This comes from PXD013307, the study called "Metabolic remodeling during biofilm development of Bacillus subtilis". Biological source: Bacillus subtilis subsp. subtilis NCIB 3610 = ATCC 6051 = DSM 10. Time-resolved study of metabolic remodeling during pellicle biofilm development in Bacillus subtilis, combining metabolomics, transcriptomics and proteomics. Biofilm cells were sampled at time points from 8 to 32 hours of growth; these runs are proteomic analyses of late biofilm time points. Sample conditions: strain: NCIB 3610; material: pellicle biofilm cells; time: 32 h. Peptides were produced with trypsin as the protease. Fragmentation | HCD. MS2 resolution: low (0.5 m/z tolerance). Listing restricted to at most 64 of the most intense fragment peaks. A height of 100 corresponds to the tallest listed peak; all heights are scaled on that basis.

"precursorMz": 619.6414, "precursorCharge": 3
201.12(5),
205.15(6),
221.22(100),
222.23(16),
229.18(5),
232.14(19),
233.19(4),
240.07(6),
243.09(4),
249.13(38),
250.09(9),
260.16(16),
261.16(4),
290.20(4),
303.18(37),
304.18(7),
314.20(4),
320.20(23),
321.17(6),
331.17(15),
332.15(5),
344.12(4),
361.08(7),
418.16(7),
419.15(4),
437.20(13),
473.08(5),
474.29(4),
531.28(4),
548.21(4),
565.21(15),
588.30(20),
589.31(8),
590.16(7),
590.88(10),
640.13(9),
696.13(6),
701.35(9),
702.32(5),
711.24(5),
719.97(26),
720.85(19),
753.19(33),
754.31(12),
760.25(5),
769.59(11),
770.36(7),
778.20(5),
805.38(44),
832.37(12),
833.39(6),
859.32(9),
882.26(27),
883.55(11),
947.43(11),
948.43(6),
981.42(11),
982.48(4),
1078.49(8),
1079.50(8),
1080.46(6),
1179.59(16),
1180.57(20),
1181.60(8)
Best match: TFAVC(cam)VTMDMLGLDKR - 99%
Molecular formula: C79H133N21O24S3 | Cleavages seen: 13 of 15 | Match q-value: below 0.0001 | Taxon: Bacillus subtilis | Residues the ladder does not order: T1-F2, K15-R16
Fragment matches:
201.12(5) <n/a>,
205.15(6) <n/a>,
221.22(100) <a(2)>,
222.23(16) <n/a>,
229.18(5) <n/a>,
232.14(19) <n/a>,
233.19(4) <n/a>,
240.07(6) <n/a>,
243.09(4) <n/a>,
249.13(38) <b(2)>,
250.09(9) <n/a>,
260.16(16) <n/a>,
261.16(4) <n/a>,
290.20(4) <n/a>,
303.18(37) <y(2)>,
304.18(7) <n/a>,
314.20(4) <n/a>,
320.20(23) <b(3)>,
321.17(6) <n/a>,
331.17(15) <n/a>,
332.15(5) <n/a>,
344.12(4) <n/a>,
361.08(7) <n/a>,
418.16(7) <y(3)>,
419.15(4) <n/a>,
437.20(13) <n/a>,
473.08(5) <n/a>,
474.29(4) <n/a>,
531.28(4) <y(4)>,
548.21(4) <n/a>,
565.21(15) <n/a>,
588.30(20) <y(5)>,
589.31(8) <y(5) isotope>,
590.16(7) <n/a>,
590.88(10) <n/a>,
640.13(9) <y(11)²⁺>,
696.13(6) <n/a>,
701.35(9) <y(6)>,
702.32(5) <y(6) isotope>,
711.24(5) <n/a>,
719.97(26) <y(12)²⁺>,
720.85(19) <n/a>,
753.19(33) <n/a>,
754.31(12) <n/a>,
760.25(5) <n/a>,
769.59(11) <y(13)²⁺>,
770.36(7) <n/a>,
778.20(5) <n/a>,
805.38(44) <y(14)²⁺>,
832.37(12) <y(7)>,
833.39(6) <y(7) isotope>,
859.32(9) <n/a>,
882.26(27) <n/a>,
883.55(11) <n/a>,
947.43(11) <y(8)>,
948.43(6) <y(8) isotope>,
981.42(11) <n/a>,
982.48(4) <n/a>,
1078.49(8) <y(9)>,
1079.50(8) <n/a>,
1080.46(6) <n/a>,
1179.59(16) <y(10)>,
1180.57(20) <n/a>,
1181.60(8) <n/a>